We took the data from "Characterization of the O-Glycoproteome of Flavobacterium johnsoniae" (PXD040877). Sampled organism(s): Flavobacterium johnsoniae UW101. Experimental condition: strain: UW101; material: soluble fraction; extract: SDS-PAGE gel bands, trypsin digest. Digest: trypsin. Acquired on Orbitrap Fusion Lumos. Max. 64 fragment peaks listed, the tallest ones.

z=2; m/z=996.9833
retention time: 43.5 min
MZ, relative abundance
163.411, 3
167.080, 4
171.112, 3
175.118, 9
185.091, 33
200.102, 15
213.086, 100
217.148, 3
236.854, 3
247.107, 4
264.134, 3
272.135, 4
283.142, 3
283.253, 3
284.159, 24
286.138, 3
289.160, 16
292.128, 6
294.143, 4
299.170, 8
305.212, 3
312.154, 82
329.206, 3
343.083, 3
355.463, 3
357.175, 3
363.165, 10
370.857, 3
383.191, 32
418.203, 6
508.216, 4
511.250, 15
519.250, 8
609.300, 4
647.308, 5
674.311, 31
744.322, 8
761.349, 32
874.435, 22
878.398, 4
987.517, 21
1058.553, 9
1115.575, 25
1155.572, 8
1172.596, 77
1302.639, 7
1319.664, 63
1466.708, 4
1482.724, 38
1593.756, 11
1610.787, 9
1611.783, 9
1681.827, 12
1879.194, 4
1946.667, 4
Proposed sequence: [Delta:H(2)C(2)]-DAVAQYFGGALINQTENR
Chance of being right: 0.90
Calculated mass: 1991.9701 Da
Mass error: -9.1 ppm
Intensity explained: 92%
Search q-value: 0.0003
Protein's organism: Flavobacterium johnsoniae
Order taken from the database: D1-A2
Matched peaks: 175.118: y1+, 289.160: y2+, 418.203: y3+, 519.250: y4+, 647.308: y5+, 761.349: y6+, 874.435: y7+, 987.517: y8+, 1058.553: y9+, 1115.575: y10+, 1172.596: y11+, 1319.664: y12+, 1482.724: y13+, 1610.787: y14+, 1681.827: y15+, 213.086: b2+, 312.154: b3+, 383.191: b4+, 511.250: b5+, 674.311: b6+, 878.398: b8+, 272.135: y2-NH3+, 744.322: y6-NH3+, 1155.572: y11-NH3+, 1302.639: y12-NH3+, 1593.756: y14-NH3+, 294.143: b3-H2O+, 185.091: a2+, 284.159: a3+, 171.112: int(AV), 200.102: int(AQ), 264.134: int(QY-CO), 292.128: int(QY), 299.170: int(VAQ), 363.165: int(AQY), 1611.783: y14+ 13C